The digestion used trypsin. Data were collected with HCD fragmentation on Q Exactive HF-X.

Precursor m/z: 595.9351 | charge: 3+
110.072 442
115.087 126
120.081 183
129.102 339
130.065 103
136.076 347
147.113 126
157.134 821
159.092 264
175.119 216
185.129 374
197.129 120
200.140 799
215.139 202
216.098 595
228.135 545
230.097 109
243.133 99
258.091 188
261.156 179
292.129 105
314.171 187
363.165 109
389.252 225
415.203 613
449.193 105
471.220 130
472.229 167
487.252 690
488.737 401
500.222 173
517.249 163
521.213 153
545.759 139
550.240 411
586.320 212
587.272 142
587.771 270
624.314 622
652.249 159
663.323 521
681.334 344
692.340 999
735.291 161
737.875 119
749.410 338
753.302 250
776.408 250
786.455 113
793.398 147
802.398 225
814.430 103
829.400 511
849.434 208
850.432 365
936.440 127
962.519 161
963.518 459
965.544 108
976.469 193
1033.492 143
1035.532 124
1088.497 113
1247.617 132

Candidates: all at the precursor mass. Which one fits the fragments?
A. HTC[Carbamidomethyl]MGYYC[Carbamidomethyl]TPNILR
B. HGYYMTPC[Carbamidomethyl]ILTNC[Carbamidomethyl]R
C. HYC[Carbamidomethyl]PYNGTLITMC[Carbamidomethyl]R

Selected: B, HGYYMTPC[Carbamidomethyl]ILTNC[Carbamidomethyl]R. How many b and y ions match? 1 for A, 11 for B and 3 for C.

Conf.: 0.99
Identified fragments:
y1: 175.12
y3: 449.19
y4: 550.24
y5: 663.32
y6: 776.41
y7: 936.44
y8: 1033.49
y8++: 517.25
b4: 521.21
b5: 652.25
b6: 753.30
b6-H2O: 735.29
imm H: 110.07
imm Y: 136.08
Looks chimeric with: AIEINPDSAQPYKWR, 3+, precursor 596.64. Ions: b2 185.13, b3 314.17, y5 749.41, y8 1035.53, y10 1247.62